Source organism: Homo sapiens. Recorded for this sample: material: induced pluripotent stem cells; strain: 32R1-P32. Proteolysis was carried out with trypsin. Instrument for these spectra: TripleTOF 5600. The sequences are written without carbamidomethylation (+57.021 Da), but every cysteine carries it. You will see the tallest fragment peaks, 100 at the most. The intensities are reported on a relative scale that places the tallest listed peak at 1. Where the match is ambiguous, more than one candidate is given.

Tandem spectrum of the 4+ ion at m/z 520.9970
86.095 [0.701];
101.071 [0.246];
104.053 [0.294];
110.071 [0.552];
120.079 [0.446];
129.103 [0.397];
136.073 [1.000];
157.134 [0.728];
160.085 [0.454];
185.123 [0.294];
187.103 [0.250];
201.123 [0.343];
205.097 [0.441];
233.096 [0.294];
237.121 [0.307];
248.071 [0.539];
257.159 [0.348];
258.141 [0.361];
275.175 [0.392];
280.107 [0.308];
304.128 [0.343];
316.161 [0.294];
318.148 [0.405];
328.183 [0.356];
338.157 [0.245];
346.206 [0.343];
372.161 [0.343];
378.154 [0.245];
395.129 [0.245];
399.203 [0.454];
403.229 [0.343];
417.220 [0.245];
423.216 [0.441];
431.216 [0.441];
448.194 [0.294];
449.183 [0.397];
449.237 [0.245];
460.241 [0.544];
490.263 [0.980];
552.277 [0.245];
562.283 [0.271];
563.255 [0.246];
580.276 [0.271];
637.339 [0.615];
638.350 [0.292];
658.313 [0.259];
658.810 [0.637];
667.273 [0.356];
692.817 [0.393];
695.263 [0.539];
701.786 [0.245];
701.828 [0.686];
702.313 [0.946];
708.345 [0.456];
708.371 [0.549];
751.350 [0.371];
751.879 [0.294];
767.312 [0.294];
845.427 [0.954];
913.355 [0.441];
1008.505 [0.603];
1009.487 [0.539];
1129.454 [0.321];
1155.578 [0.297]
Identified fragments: 86.10: immonium L/I; 101.07: immonium Q; 104.05: immonium M; 110.07: immonium H; 120.08: immonium F; 129.10: y1-H2O; 136.07: immonium Y; 157.13: a2; 258.14: y2-NH3; 275.18: y2; 346.21: y3; 399.20: b4-H2O; 403.23: y4; 417.22: b4; 562.28: b5-H2O; 580.28: b5; 658.31: y11^2+; 692.82: y12-H2O^2+; 701.83: y12^2+; 751.35: y13^2+; 1155.58: y10
Plausible peptides:
1. AIMTYVSCYYHAFAGAQK: 90%
Elemental formula: C95H137N23O26S2; Calculated monoisotopic mass: 2079.9547 Da; Intensity explained: 33%; Bonds covered: 8 of 17; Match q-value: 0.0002; Stretches of unproven order: A1-T4, Y9-A14, Q17-K18